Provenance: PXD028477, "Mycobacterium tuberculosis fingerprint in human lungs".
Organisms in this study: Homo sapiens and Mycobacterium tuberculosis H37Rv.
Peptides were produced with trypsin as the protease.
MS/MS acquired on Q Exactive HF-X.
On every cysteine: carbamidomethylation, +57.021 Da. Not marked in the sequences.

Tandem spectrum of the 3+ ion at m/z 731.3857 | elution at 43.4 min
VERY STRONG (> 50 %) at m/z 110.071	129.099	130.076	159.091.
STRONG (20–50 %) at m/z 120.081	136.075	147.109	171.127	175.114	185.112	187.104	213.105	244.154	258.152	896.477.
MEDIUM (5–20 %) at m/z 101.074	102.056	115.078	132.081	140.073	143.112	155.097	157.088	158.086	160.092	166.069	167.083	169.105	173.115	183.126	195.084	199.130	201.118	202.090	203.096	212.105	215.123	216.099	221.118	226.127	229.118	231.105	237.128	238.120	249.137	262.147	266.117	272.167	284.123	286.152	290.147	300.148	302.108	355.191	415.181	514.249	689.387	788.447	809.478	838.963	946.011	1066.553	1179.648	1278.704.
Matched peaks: y(5) = 689.39, y(8) +YDV = 1066.55, y(10) +VL = 1278.70, y(14) 2+ = 838.96, y(15) 2+ +D = 896.48, y(16) 2+ +V = 946.01, b(3)-H2O = 284.12, a(1) = 102.06, imm Y = 136.08
Suggested sequence: ETAVDGELVVLYDVKREEK
Match confidence: 0.90
Mods: none | Theoretical neutral mass: 2191.1372 Da | Error: -0.9 ppm | Intensity explained: 14% | Backbone bonds with an ion: 6 of 18 | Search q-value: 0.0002 | Taxon: Homo sapiens | Residues whose order the peaks leave open: E1-A3, G6-V9, V10-L11, Y12-V14, K15-K19